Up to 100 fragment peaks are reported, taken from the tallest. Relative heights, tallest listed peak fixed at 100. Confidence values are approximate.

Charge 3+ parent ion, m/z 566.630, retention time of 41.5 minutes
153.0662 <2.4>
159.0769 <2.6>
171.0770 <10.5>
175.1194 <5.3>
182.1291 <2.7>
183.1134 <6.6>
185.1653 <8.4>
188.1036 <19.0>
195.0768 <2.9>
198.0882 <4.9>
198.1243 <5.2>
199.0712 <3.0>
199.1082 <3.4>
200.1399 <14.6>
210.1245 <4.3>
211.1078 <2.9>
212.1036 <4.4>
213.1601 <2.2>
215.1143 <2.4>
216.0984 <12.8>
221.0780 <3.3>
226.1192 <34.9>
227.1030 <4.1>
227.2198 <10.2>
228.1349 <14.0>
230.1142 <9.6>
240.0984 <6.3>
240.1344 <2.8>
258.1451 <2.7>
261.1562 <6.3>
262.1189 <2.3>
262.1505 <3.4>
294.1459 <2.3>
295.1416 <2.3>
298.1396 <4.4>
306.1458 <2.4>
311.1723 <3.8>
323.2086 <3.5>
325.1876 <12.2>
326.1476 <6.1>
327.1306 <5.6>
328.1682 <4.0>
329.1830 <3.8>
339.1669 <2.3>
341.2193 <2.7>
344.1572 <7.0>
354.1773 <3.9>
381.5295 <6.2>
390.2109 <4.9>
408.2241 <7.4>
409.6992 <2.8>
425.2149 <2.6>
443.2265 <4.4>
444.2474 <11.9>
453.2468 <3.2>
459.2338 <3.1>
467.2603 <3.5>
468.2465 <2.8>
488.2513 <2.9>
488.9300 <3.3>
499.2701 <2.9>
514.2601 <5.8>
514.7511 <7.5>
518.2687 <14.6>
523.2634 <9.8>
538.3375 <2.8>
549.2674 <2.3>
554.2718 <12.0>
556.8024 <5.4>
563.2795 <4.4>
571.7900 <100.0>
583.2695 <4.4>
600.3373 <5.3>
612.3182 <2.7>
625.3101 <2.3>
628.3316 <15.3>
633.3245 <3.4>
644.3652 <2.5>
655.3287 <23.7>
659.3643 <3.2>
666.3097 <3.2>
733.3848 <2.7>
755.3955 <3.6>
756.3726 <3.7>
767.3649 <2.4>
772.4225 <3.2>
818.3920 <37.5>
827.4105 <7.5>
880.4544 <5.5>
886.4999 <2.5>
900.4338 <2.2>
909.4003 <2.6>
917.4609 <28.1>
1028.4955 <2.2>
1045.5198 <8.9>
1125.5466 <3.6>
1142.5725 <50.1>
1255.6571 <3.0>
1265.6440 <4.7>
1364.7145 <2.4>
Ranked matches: {"NTQVIPQVYHQQSR": "99%"}
Modified residues: none
Elemental formula: C73H116N24O23
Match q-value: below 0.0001
From protein: ELAV-like protein 1a isoform X1 (elavl1a, A0AC58GEJ1)
Order taken from the database: N1-T2
Fragment ions:
175.12,y1
185.17,VI-CO internal
188.10,a2
198.09,b2-H2O
198.12,PQ-CO internal
199.07,b2-NH3
200.14,QV-CO internal
212.10,TQ-H2O internal
213.16,VI internal
216.10,b2
226.12,PQ internal
228.13,QV internal
230.11,TQ internal
262.15,y2
311.17,TQV-H2O internal
325.19,PQV internal
326.15,b3-H2O
327.13,b3-NH3
328.17,y5(2+)
329.18,TQV internal
341.22,QVI internal
344.16,b3
390.21,y3
409.70,y6(2+)
425.21,b4-H2O
443.23,b4
459.23,y7(2+)
488.25,PQVY internal
514.26,y8-H2O(2+)
514.75,y8-NH3(2+)
518.27,y4
523.26,y8(2+)
563.28,y9-NH3(2+)
571.79,y9(2+)
625.31,PQVYH internal
628.33,y10(2+)
655.33,y5
733.38,y12-NH3(2+)
818.39,y6
900.43,y7-NH3
917.46,y7
1028.50,y8-NH3
1045.52,y8
1125.55,y9-NH3
1142.57,y9
1255.66,y10

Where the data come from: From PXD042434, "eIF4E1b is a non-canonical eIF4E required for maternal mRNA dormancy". Sample origin: Danio rerio. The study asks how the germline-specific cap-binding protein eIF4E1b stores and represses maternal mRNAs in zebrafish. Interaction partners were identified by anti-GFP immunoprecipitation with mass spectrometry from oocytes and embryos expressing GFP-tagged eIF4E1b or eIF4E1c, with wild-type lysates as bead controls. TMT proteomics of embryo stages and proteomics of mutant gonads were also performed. The peptides come from proteins digested with trypsin. Peptide fragmentation: HCD.